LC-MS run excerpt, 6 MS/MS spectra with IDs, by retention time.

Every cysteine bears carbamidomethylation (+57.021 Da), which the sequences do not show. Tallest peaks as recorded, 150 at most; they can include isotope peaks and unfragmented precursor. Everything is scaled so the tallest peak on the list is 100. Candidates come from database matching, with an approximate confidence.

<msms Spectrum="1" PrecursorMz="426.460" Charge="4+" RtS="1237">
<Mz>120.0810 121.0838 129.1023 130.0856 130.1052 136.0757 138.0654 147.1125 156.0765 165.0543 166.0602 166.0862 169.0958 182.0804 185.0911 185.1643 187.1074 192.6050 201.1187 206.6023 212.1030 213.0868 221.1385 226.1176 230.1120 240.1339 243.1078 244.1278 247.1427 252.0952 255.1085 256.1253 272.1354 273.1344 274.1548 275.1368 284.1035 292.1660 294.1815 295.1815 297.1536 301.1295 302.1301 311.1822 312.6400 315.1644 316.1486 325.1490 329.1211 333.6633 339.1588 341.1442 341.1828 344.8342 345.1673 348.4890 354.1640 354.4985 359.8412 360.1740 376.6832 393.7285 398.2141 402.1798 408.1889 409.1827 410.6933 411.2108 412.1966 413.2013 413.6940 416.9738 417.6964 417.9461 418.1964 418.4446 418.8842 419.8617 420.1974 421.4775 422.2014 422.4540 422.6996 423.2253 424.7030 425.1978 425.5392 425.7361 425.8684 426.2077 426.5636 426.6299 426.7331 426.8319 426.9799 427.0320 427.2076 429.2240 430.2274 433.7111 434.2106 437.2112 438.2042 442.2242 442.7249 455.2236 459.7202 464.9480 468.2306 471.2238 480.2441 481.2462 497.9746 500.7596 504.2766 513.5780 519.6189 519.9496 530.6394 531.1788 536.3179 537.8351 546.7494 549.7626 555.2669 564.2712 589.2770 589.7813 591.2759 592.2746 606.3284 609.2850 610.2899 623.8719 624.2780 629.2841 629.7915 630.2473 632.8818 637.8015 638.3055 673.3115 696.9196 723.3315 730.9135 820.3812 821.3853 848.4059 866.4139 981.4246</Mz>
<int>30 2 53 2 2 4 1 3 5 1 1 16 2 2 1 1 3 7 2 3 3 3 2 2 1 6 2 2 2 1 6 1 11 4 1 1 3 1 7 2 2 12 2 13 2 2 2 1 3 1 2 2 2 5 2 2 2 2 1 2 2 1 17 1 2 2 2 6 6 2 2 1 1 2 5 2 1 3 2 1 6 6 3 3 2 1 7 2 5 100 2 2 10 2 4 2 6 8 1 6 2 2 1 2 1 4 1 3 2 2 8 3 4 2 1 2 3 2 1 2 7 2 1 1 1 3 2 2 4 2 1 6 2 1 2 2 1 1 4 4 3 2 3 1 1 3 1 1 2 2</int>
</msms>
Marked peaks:
mz,ion
166.0862,y1
294.1815,y2
423.2253,y3
480.2441,y4
609.2850,y5
723.3315,y6
820.3812,y7
410.6933,y7^2
589.2770,y10^2
637.8015,y11^2
471.2238,y12^3
292.1660,b2
429.2240,b3
442.2242,b7^2
591.2759,y5-18
402.1798,y7-17^2
629.2841,y11-17^2
274.1548,b2-18
275.1368,b2-17
411.2108,b3-18
412.1966,b3-17
206.6023,b3-17^2
624.2780,b5-17
312.6400,b5-17^2
866.4139,b7-17
433.7111,b7-17^2
422.2014,precursor-17^4
297.1536,int. GEK-18
315.1644,int. GEK
341.1442,int. PNE
341.1828,int. PDK
455.2236,int. PDKN
120.0810,imm F
136.0757,imm Y
121.0838,imm F M+1
413.2013,b3-17 M+1
422.4540,precursor-17^4 M+1
430.2274,b3 M+1
434.2106,b7-17^2 M+1
442.7249,b7^2 M+1
481.2462,y4 M+1
589.7813,y10^2 M+1
592.2746,y5-18 M+1
610.2899,y5 M+1
629.7915,y11-17^2 M+1
638.3055,y11^2 M+1
821.3853,y7 M+1
Best hit: KYHPDKNPNEGEKF [very high]

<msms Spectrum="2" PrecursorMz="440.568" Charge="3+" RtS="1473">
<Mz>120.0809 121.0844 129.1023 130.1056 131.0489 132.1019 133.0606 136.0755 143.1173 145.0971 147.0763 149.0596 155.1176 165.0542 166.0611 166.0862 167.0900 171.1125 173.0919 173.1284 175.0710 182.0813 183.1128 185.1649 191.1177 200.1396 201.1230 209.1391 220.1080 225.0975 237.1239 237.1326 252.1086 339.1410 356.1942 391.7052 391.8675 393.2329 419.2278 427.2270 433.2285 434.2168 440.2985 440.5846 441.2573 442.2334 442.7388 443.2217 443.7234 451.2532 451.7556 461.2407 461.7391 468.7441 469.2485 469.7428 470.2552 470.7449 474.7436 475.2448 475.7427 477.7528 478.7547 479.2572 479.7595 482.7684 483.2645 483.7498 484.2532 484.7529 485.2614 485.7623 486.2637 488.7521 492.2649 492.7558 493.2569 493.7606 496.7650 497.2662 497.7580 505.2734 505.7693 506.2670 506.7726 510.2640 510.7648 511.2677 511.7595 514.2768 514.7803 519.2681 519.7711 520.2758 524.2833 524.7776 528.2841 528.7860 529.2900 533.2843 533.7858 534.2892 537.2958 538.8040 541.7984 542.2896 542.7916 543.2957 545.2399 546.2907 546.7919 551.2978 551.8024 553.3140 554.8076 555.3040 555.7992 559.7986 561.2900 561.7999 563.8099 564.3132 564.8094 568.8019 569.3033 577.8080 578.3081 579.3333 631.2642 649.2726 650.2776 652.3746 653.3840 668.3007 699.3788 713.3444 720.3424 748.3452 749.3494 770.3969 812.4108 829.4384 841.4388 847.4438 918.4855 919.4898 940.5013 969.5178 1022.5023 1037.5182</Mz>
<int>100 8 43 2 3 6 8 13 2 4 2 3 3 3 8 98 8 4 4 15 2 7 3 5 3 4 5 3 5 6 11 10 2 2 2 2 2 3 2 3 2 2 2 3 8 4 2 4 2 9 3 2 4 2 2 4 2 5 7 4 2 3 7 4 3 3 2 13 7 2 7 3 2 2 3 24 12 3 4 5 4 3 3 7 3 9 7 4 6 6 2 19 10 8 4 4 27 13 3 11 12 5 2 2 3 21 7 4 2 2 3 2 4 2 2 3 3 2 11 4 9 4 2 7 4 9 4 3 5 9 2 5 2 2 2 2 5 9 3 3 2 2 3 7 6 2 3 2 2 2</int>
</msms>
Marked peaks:
mz,ion
166.0862,y1
237.1239,y2
237.1326,b2
393.2329,b3
391.7052,b6^2
442.2334,b7^2
492.7558,b8^2
542.2896,b9^2
577.8080,b10^2
419.2278,y4-18
433.2285,b7-18^2
483.7498,b8-18^2
533.2843,b9-18^2
533.7858,b9-17^2
568.8019,b10-18^2
209.1391,a2
143.1173,int. VA-28
171.1125,int. VA
173.1284,int. TV-28
183.1128,int. TV-18
201.1230,int. TV
120.0809,imm F
121.0844,imm F M+1
167.0900,y1 M+1
442.7388,b7^2 M+1
484.2532,b8-18^2 M+1
484.7529,b8-18^2 M+2
493.2569,b8^2 M+1
493.7606,b8^2 M+2
534.2892,b9-17^2 M+1
542.7916,b9^2 M+1
543.2957,b9^2 M+2
569.3033,b10-18^2 M+1
578.3081,b10^2 M+1
Best hit: VHRKTCTTVAF [very high]

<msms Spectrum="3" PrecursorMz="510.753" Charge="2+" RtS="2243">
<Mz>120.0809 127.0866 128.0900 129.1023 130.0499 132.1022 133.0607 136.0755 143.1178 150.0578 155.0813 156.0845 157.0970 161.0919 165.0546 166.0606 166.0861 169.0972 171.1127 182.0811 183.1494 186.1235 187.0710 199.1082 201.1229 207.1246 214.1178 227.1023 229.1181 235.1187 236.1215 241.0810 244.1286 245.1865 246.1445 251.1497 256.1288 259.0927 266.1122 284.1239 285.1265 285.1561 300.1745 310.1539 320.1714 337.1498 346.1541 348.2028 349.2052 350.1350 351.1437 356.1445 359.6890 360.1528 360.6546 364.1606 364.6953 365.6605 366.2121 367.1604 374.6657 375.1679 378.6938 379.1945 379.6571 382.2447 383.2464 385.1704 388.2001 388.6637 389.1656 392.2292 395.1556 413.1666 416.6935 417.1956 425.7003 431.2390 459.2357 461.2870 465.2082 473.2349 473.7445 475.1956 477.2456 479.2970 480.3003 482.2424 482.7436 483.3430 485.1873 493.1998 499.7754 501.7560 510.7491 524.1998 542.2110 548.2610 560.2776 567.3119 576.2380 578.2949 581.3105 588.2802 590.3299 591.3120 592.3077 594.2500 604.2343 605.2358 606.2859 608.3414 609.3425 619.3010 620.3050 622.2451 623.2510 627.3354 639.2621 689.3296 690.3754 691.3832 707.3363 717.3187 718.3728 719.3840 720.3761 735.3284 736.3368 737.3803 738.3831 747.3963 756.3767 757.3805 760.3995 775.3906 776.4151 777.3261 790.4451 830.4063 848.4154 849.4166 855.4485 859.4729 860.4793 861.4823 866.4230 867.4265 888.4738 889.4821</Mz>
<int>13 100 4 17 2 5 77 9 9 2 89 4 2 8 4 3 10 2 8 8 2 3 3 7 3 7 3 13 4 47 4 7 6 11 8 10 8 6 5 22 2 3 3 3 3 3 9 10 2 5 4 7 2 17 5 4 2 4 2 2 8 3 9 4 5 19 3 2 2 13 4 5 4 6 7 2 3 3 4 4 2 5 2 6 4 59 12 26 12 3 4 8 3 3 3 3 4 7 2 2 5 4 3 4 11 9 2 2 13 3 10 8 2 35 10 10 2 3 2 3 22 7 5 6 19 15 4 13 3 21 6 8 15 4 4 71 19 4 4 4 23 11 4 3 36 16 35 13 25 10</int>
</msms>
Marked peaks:
mz,ion
132.1022,y1
245.1865,y2
382.2447,y3
479.2970,y4
608.3414,y5
737.3803,y6
866.4230,y7
482.2424,y8^2
155.0813,b2
284.1239,b3
413.1666,b4
542.2110,b5
639.2621,b6
388.6637,b7^2
461.2870,y4-18
590.3299,y5-18
848.4154,y7-18
473.2349,y8-18^2
266.1122,b3-18
395.1556,b4-18
524.1998,b5-18
379.6571,b7-18^2
127.0866,a2
256.1288,a3
385.1704,a4
510.7491,precursor^2
348.2028,int. PHL
356.1445,int. PEE
364.1606,int. EPH
477.2456,int. EPHL
485.1873,int. PEEE
128.0900,a2 M+1
156.0845,b2 M+1
285.1265,b3 M+1
349.2052,int. PHL M+1
383.2464,y3 M+1
389.1656,b7^2 M+1
480.3003,y4 M+1
482.7436,y8^2 M+1
609.3425,y5 M+1
738.3831,y6 M+1
849.4166,y7-18 M+1
867.4265,y7 M+1
Best hit: GPEEEPHLL [very high]

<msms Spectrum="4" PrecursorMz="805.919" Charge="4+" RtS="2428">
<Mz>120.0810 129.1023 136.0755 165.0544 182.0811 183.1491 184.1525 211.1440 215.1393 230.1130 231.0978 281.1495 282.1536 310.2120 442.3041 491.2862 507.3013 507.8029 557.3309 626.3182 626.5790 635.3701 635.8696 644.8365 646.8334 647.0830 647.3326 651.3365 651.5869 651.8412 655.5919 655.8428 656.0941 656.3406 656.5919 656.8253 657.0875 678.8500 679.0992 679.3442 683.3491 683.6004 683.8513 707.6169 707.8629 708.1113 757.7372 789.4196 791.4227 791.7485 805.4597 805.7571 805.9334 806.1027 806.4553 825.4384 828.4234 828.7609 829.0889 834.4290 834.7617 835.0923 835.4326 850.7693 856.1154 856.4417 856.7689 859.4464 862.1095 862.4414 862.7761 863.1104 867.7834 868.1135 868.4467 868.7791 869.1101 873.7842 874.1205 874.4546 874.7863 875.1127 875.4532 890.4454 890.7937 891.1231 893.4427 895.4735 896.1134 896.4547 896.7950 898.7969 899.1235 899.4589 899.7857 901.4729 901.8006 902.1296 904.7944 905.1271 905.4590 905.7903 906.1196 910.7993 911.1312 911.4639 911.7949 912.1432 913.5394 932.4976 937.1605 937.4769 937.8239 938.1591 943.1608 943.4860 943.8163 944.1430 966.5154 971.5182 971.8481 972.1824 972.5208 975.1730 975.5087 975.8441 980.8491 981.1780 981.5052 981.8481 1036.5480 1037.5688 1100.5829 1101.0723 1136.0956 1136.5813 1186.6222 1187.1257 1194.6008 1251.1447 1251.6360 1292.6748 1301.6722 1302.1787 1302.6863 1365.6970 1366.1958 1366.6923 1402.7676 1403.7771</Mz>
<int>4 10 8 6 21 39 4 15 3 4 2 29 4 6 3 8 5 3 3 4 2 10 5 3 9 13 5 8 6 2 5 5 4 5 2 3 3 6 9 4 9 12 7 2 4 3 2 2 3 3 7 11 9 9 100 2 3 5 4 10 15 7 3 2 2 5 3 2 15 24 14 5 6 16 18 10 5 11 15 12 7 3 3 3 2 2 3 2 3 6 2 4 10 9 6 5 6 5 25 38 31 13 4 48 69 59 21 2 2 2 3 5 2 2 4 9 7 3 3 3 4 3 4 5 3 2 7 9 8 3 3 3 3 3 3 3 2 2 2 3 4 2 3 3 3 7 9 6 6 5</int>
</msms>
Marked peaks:
mz,ion
182.0811,y1
281.1495,y2
491.2862,y4
215.1393,b2
442.3041,b4
557.3309,b5
913.5394,b8
1036.5480,b18^2
1100.5829,b19^2
1136.0956,b20^2
757.7372,b20^3
1186.6222,b21^2
791.4227,b21^3
1251.1447,b22^2
834.4290,b22^3
1301.6722,b23^2
868.1135,b23^3
1365.6970,b24^2
910.7993,b24^3
943.1608,b25^3
980.8491,b26^3
1292.6748,b23-18^2
310.2120,int. PIV
136.0755,imm Y
282.1536,y2 M+1
834.7617,b22^3 M+1
835.0923,b22^3 M+2
835.4326,b22^3 M+3
868.4467,b23^3 M+1
868.7791,b23^3 M+2
869.1101,b23^3 M+3
911.1312,b24^3 M+1
911.4639,b24^3 M+2
911.7949,b24^3 M+3
981.1780,b26^3 M+1
981.5052,b26^3 M+2
981.8481,b26^3 M+3
1187.1257,b21^2 M+1
1251.6360,b22^2 M+1
1302.1787,b23^2 M+1
1302.6863,b23^2 M+2
1366.1958,b24^2 M+1
1366.6923,b24^2 M+2
Best hit: LTKVDKLDASESLRKEEEQATETQPIVY [very high]

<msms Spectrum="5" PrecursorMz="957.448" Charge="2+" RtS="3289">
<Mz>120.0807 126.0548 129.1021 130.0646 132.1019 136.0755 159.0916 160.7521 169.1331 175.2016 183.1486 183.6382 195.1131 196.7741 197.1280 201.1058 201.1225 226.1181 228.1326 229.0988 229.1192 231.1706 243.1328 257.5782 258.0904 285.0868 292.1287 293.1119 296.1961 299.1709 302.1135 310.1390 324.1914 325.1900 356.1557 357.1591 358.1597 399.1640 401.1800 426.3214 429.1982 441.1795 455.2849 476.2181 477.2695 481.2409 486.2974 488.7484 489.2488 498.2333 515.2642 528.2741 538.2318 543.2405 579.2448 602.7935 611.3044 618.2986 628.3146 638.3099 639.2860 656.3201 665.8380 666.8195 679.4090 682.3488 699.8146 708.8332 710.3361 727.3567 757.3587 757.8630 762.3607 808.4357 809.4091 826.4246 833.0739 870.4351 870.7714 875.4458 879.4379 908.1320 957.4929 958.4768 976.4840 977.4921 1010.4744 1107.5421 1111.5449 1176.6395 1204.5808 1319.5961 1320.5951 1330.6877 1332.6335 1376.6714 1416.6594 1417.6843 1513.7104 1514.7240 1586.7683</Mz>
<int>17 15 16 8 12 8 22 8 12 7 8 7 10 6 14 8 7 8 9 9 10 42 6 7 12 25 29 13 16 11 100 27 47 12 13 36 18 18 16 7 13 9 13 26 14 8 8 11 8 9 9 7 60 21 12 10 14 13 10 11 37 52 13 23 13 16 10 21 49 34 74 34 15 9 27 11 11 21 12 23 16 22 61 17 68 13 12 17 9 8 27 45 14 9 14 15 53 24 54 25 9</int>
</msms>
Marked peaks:
mz,ion
310.1390,y2
441.1795,y3
538.2318,y4
1319.5961,y11
1416.6594,y12
708.8332,y12^2
1513.7104,y13
757.3587,y13^2
302.1135,b2
401.1800,b3
498.2333,b4
638.3099,b11^2
1376.6714,b12
292.1287,y2-18
293.1119,y2-17
357.1591,int. PMQ
481.2409,int. EHIT
120.0807,imm F
136.0755,imm Y
159.0916,imm W
358.1597,int. PMQ M+1
757.8630,y13^2 M+1
1320.5951,y11 M+1
1514.7240,y13 M+1
Best hit: WDVPPPGFEHITPMQY [very high]

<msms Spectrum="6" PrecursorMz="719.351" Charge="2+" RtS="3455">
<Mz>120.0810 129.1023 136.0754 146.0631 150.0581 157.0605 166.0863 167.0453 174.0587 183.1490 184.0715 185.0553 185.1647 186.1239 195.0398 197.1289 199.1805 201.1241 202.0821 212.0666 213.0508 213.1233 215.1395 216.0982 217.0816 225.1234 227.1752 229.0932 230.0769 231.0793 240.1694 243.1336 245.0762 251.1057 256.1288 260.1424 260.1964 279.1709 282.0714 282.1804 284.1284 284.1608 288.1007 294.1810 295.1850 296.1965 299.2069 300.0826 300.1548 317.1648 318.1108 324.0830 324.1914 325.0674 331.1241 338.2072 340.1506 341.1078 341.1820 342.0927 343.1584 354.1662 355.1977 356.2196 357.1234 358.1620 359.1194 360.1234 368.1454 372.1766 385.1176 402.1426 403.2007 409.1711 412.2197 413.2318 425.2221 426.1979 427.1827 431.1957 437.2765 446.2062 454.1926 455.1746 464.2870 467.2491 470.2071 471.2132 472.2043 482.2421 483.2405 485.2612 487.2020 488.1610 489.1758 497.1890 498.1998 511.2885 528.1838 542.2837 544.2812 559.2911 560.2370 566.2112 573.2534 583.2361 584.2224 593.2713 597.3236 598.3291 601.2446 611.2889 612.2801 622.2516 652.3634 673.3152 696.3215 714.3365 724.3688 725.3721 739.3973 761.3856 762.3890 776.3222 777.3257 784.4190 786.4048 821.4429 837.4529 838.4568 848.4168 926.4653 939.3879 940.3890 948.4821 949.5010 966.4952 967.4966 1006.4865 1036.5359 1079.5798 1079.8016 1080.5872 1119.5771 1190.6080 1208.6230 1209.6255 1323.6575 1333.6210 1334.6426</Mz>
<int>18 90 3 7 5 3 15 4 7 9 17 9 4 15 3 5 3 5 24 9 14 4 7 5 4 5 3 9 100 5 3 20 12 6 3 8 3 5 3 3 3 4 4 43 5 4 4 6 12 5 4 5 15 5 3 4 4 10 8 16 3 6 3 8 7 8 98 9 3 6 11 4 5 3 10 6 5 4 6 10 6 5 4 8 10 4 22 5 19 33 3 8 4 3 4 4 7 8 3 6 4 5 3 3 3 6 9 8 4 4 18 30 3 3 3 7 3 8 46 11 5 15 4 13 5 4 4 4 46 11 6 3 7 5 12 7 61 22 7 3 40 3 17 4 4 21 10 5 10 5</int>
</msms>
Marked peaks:
mz,ion
166.0863,y1
294.1810,y2
425.2221,y3
482.2421,y4
611.2889,y5
724.3688,y6
837.4529,y7
966.4952,y8
1079.5798,y9
1208.6230,y10
1323.6575,y11
230.0769,b2
359.1194,b3
472.2043,b4
601.2446,b5
714.3365,b6
593.2713,y5-18
948.4821,y8-18
1190.6080,y10-18
212.0666,b2-18
213.0508,b2-17
341.1078,b3-18
342.0927,b3-17
454.1926,b4-18
455.1746,b4-17
583.2361,b5-18
584.2224,b5-17
696.3215,b6-18
202.0821,a2
331.1241,a3
573.2534,a5
199.1805,int. II-28
215.1395,int. EL-28
217.0816,int. DE-28
225.1234,int. EL-18
227.1752,int. II
243.1336,int. EL
245.0762,int. DE
260.1424,int. MK
300.1548,int. IEG
317.1648,int. GMK
318.1108,int. EGM
338.2072,int. LEI-18
340.1506,int. DEL-18
354.1662,int. ELE-18
356.2196,int. LEI
358.1620,int. DEL
372.1766,int. ELE
431.1957,int. IEGM
446.2062,int. EGMK
485.2612,int. ELEI
487.2020,int. DELE
120.0810,imm F
231.0793,b2 M+1
295.1850,y2 M+1
360.1234,b3 M+1
725.3721,y6 M+1
838.4568,y7 M+1
967.4966,y8 M+1
1080.5872,y9 M+1
1209.6255,y10 M+1
Best hit: NDELEIIEGMKF [very high]

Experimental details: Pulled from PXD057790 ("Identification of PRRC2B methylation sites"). The biological source of the sample is Homo sapiens. Recorded for this sample: strain: HEK 293T; extract: chymotrypsin digest. Proteolysis: chymotrypsin. How were the spectra acquired? On Q Exactive, using HCD.